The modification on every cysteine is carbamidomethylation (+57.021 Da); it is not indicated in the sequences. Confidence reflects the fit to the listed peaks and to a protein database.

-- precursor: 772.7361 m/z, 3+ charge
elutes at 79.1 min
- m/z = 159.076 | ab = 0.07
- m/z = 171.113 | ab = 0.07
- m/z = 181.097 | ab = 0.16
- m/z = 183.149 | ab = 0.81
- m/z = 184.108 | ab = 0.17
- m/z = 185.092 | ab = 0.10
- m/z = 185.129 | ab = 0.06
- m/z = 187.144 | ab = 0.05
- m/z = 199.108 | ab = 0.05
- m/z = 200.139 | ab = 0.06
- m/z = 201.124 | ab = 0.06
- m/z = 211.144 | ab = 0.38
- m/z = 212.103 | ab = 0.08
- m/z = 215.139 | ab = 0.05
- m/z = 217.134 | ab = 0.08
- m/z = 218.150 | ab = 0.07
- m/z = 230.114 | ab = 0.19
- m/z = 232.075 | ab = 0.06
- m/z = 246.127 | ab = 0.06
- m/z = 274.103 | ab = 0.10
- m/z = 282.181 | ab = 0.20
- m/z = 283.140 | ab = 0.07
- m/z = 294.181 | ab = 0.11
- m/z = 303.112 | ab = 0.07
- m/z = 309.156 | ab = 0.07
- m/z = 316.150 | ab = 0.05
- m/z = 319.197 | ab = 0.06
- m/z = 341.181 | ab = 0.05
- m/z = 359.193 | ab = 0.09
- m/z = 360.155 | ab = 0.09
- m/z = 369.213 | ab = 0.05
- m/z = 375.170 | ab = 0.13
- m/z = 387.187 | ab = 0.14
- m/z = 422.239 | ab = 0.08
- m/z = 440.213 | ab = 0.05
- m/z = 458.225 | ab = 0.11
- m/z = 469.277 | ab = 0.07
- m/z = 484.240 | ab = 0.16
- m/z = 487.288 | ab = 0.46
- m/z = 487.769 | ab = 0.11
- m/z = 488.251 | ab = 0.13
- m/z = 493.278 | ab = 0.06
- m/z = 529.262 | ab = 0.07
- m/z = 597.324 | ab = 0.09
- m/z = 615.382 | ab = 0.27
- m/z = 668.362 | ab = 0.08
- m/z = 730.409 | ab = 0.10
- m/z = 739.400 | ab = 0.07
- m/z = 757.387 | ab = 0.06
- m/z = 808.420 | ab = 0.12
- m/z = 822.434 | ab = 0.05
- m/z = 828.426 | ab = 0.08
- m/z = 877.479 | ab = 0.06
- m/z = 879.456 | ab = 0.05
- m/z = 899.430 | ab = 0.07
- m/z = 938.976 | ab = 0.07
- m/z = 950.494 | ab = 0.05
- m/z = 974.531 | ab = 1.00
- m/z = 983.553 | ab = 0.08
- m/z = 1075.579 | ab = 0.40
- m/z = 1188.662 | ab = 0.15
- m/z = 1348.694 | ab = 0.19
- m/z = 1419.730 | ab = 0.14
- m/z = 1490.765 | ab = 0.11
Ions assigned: y2+ at 218.15, y3+ at 319.20, y5+ at 487.29, y6+ at 615.38, y7+ at 730.41, y8+ at 877.48, y9+ at 974.53, y9++ at 487.77, y10+ at 1075.58, y11+ at 1188.66, y12+ at 1348.69, y13+ at 1419.73, y14+ at 1490.77, y18++ at 938.98, b3+ at 230.11, y2-H2O+ at 200.14, y2-NH3+ at 201.12, y5-H2O+ at 469.28, b3-H2O+ at 212.10, b4-H2O+ at 309.16, b5-H2O+ at 422.24, b6-H2O+ at 493.28, b9-H2O+ at 808.42, b10-H2O+ at 879.46, b11-H2O+ at 950.49, internal GT at 159.08, internal TP-CO at 171.11, internal TP-H2O at 181.10, internal PI-CO at 183.15, internal IA at 185.13, internal IT-CO at 187.14, internal TP at 199.11, internal PI at 211.14, internal IT at 215.14, internal AC at 232.08, internal ASD at 274.10, internal PIA at 282.18, internal AAC at 303.11, internal SDI at 316.15, internal DKP at 341.18, internal PFD at 360.16, internal GTPI at 369.21, internal CIT at 375.17, internal IASD at 387.19, internal PIASD at 484.24, internal PFDK at 488.25, internal PIASDI at 597.32
Candidate: AGTPIASDIAACITPFDKPATAK
Posterior probability: 99%
Modified residues: only the fixed ones
Chemical formula: C102H166N26O33S
Share of listed intensity explained: 84%
Backbone bonds with an ion: 14 of 22
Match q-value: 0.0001
Observed mass: 2315.186 Da

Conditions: Proteolytic enzyme: trypsin. Instrument used: Q Exactive.